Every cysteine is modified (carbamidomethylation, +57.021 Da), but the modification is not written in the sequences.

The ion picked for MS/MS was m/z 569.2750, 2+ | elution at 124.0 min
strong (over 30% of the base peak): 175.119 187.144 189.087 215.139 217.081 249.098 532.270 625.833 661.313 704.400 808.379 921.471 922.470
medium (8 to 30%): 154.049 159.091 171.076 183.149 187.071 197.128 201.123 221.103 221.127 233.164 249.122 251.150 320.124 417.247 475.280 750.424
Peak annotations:
217.081: b2
808.379: y6
175.119: y1
189.087: a2
661.313: y5
922.470: y7 iso1
921.471: y7
532.270: y4
417.247: y3
Peptide call: SELFEDLER (very strong)
Calculated monoisotopic mass: 1136.5350 Da
Precursor error: +0.4 ppm
From protein: Probable lipase (PA2949, G3XCU7)
Position in protein: 171-179
Order not shown by the fragments: S1-E2, L7-E8

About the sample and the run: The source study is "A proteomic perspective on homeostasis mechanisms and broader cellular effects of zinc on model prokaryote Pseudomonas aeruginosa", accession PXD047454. The sample was sourced from Pseudomonas aeruginosa PAO1. The enzyme used for digestion was trypsin. Instrument: Q Exactive.